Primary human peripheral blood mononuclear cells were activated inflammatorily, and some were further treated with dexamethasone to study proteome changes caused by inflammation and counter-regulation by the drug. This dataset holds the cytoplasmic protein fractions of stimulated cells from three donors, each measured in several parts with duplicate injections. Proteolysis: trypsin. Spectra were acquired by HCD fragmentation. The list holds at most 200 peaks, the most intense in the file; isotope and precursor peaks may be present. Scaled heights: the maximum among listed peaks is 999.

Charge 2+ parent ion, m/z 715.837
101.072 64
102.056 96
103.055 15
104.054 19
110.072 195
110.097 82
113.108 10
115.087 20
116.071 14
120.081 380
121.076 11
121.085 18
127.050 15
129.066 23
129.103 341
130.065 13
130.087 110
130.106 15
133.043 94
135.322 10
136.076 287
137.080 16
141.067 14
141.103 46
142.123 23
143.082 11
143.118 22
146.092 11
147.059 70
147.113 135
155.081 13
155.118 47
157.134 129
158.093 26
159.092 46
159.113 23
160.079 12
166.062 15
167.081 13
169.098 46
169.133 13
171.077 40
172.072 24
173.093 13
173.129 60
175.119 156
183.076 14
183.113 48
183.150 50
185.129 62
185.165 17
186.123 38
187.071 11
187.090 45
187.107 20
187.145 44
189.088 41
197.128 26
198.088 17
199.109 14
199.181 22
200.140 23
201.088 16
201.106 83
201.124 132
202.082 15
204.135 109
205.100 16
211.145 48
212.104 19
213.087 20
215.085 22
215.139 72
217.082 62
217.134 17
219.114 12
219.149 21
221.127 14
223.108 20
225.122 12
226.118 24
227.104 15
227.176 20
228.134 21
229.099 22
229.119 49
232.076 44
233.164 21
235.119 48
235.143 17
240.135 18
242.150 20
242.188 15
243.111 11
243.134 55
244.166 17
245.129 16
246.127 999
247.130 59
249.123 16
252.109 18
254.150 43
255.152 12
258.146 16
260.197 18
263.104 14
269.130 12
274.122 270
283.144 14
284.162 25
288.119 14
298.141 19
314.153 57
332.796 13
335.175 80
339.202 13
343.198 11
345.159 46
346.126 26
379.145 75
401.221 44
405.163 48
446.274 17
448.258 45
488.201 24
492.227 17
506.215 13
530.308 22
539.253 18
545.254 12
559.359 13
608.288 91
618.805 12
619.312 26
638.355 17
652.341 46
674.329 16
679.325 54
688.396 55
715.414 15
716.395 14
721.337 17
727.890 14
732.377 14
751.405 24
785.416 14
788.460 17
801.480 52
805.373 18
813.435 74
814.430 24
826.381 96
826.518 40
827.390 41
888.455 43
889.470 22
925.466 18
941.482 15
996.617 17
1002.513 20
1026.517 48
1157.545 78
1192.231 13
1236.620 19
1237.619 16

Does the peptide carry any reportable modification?
Yes, it carries carbamylation on the N-terminus and carbamidomethylation on C8.

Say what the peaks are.
147.113 is y1, 204.135 is y2, 335.175 is y3, 448.258 is y4, 608.288 is y5, 679.325 is y6, 925.466 is y8, 1026.517 is y9, 1157.545 is y10, 274.122 is b2, 405.163 is b3, 506.215 is b4, 129.103 is y1-H2O, 130.087 is y1-NH3, 186.123 is y2-H2O, 187.107 is y2-NH3, 488.201 is b4-H2O, 805.373 is b7-H2O, 147.059 is a1, 246.127 is a2, 173.129 is internal TV-CO, 183.113 is internal TV-H2O, 201.124 is internal TV, 219.114 is internal FA, 232.076 is internal AC[Carbamidomethyl], 345.159 is internal AC[Carbamidomethyl]L, 379.145 is internal FAC[Carbamidomethyl], 492.227 is internal FAC[Carbamidomethyl]L, 104.054 is M immonium, 120.081 is F immonium, 133.043 is C(cam) immonium, 121.085 is F immonium M+1, 130.106 is y1-H2O M+1, 247.130 is a2 M+1

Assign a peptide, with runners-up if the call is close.
[Carbamyl]-MVMTVFAC[Carbamidomethyl]LMGK
Chance of being right: 99%